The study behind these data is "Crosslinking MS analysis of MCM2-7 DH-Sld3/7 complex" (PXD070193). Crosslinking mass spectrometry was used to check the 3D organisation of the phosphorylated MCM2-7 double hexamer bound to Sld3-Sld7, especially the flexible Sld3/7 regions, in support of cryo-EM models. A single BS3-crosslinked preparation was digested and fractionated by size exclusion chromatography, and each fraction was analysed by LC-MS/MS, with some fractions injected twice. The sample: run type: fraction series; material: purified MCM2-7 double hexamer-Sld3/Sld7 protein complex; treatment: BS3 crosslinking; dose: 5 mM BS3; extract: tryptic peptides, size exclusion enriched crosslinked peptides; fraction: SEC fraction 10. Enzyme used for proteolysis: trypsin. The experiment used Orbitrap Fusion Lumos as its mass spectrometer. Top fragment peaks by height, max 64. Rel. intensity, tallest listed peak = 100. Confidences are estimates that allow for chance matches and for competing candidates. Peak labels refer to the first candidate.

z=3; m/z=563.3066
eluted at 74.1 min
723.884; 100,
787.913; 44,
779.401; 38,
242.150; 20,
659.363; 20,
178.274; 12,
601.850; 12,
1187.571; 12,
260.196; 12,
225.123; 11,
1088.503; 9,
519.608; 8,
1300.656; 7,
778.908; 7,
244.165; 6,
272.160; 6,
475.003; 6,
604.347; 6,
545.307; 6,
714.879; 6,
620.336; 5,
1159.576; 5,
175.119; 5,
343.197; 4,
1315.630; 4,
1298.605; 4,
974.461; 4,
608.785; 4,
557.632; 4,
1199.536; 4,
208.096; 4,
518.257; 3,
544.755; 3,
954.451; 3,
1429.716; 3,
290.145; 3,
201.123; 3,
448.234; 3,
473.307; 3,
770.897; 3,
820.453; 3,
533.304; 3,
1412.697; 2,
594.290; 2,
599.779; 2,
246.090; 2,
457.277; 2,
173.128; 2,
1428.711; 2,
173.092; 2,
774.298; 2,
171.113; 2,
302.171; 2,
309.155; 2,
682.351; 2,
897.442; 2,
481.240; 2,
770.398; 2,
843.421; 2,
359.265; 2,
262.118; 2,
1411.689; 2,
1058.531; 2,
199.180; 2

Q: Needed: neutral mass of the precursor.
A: 1686.898 Da, found by subtracting 1.00728 from the m/z and multiplying the difference by 3.

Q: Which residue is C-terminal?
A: The residue is lysine (K).

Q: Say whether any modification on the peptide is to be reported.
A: The answer is no.

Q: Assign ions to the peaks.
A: 173.128 [LS-CO internal], 201.123 [LS internal], 225.123 [b2-NH3], 242.150 [b2], 246.090 [MN internal], 260.196 [y2], 343.197 [a3], 359.265 [y3], 473.307 [y4], 545.307 [y9++], 557.632 [precursor-NH3+++], 601.850 [y10++], 604.347 [y5], 659.363 [y11++], 714.879 [y12-H2O++], 723.884 [y12++], 778.908 [y13-H2O++], 779.401 [y13-NH3++], 787.913 [y13++], 954.451 [b8-NH3], 1411.689 [b12-NH3], 1412.697 [b12-NH3 13C], 1428.711 [b12], 1429.716 [b12 13C]

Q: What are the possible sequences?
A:
- LQEDLSREIMNVLK	99%